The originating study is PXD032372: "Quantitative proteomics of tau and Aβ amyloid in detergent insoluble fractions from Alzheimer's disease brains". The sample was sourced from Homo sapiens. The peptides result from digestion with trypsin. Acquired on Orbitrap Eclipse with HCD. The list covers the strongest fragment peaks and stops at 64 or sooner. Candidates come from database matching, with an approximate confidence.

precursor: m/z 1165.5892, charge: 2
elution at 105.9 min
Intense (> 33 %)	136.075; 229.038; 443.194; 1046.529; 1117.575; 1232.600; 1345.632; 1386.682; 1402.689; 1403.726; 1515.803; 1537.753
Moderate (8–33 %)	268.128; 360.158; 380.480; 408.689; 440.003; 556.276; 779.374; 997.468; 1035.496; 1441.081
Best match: STAPVMDLLGLDAPVAC[+57.0215]SIANSK
Confidence: probable, 90%
Modified residues: carbamidomethylation on C17; Theoretical neutral mass: 2329.1658 Da; Error: -0.8 ppm; Bonds covered: 6 of 22; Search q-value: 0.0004; Organism: Homo sapiens
Fragment assignments: y7 at 779.374 | y10 at 1046.529 | y11 at 1117.575 | y12 at 1232.600 | y14 at 1402.689 | y15 at 1515.803 | int MDL at 360.158